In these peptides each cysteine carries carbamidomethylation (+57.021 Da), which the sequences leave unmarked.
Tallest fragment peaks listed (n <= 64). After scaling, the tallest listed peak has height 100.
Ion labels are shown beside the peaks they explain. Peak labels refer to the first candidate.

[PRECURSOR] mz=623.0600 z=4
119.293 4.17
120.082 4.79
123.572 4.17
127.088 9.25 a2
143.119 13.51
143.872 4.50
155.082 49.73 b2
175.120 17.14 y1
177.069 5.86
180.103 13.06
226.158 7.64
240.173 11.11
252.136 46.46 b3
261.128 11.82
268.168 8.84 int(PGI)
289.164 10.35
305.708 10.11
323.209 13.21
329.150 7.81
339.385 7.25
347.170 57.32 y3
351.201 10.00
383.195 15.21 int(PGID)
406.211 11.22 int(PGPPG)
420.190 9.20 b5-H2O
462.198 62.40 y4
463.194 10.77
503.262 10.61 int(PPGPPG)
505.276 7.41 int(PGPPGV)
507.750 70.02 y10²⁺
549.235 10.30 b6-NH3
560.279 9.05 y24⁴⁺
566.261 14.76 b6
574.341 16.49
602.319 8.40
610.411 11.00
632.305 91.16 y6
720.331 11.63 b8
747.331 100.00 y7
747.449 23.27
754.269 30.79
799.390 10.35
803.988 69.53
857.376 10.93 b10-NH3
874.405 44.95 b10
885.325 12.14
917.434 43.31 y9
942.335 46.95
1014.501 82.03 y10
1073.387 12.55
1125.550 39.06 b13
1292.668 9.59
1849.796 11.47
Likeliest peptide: GPPGEQGPPGPPGPPGVPGIDGIDGDR, high, 99%
Modifications: none
Chemical formula: C108H165N31O37
Monoisotopic mass: 2488.1983 Da
Cleavages seen: 13 of 26
Protein match: Collagen alpha-1(IX) chain (COL9A1, P20849)
Taxon: Homo sapiens
Order not fixed by the main ion series: G1-P2, G4-Q6, G7-P8, P9-G10, P11-G13, P14-V17, G19-I20, G22-I23, G25-D26

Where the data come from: Source species: Homo sapiens. Cleaved with trypsin. Note that fragmentation was by HCD.